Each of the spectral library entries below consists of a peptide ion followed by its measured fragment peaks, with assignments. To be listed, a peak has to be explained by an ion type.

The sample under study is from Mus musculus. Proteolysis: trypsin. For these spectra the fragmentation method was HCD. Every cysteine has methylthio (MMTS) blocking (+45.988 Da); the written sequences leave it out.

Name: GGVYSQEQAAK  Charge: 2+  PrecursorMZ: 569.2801
147.113 11 y1
186.124 5 a3
214.118 32 b3
216.098 4 int. SQ
218.150 6 y2
223.108 5 int. YS-CO
235.144 6 int. VY-CO
251.102 7 int. YS
263.140 4 int. VY
289.188 8 y3
400.218 4 y4-NH3
417.245 9 y4
453.719 7 y8-H2O^2+
462.724 14 y8^2+
546.288 17 y5
560.278 5 prec-H2O^2+
657.319 7 y6-NH3
674.346 21 y6
743.365 4 y7-H2O
744.355 5 y7-NH3
761.378 100 y7
906.433 5 y8-H2O
907.421 6 y8-NH3
924.441 78 y8
Confidence in the match: high, 99%

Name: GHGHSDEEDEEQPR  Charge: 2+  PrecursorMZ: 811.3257
167.092 15 a2
195.087 91 b2
252.109 28 b3
389.167 22 b4
658.316 19 y5
685.773 14 y11^2+
714.289 73 y12^2+
782.816 16 y13^2+
802.321 31 prec-H2O^2+
1031.429 17 y8
1146.462 26 y9
1233.483 100 y10
1427.562 57 y12
Confidence in the match: high, 99%

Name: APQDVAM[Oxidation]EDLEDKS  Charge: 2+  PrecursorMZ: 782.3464
141.102 47 a2
169.097 37 b2
226.118 88 int. PQ
234.145 42 y2
244.092 22 int. QD
244.129 42 int. DK
297.155 28 b3
341.145 74 int. PQD
349.172 45 y3
412.181 58 b4
440.213 40 int. PQDV
478.213 21 y4
483.255 53 a5
511.251 67 b5
582.285 20 b6
591.298 38 y5
689.291 13 y6-NH3
706.326 34 y6
714.829 30 y13-CH4SO^2+
746.825 81 y13^2+
750.344 17 prec-CH4SO^2+
835.366 21 y7
973.392 30 b9
982.403 36 y8
989.443 55 y9-CH4SO
1053.439 100 y9
1086.474 16 b10
1088.510 17 y10-CH4SO
1152.515 35 y10
1203.541 33 y11-CH4SO
1215.510 17 b11
1266.540 15 b12-CH4SO
1267.532 72 y11
1330.548 14 b12
1378.564 22 y12-NH3
1395.591 27 y12
Confidence in the match: high, 99%

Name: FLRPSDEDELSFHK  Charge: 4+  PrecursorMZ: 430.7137
147.113 20 y1
233.165 32 a2
266.161 17 y2-H2O
284.172 38 y2
371.698 19 y6-H2O^2+
417.261 19 b3
480.725 15 b8^2+
518.272 100 y4
631.356 34 y5
716.373 22 b6
845.416 15 b7
960.442 54 b8
Confidence in the match: high, 99%

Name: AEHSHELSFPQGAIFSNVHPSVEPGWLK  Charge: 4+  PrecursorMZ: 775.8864
147.113 22 y1
159.092 15 immonium W
183.076 18 b2-H2O
226.119 39 int. PQ
260.197 15 y2
283.140 21 int. PQG
354.179 12 int. PQGA
402.686 15 b7^2+
437.196 32 b8-H2O^2+
446.201 31 b8^2+
510.732 18 b9-H2O^2+
519.737 17 b9^2+
562.240 10 b5
600.350 51 y5
660.803 15 b12^2+
688.362 50 y19^3+
691.277 30 b6
696.323 13 b13^2+
725.379 16 y13^2+
798.911 51 y14^2+
804.362 30 b7
855.458 23 y15^2+
873.383 50 b8-H2O
890.971 13 y16^2+
891.398 31 b8
915.490 11 y8
919.482 82 y17^2+
975.001 19 y18-NH3^2+
983.520 11 y18^2+
1010.464 13 a9
1012.547 100 y9
1020.453 80 b9-H2O
1032.039 41 y19^2+
1038.463 55 b9
1149.605 28 y10
Confidence in the match: high, 99%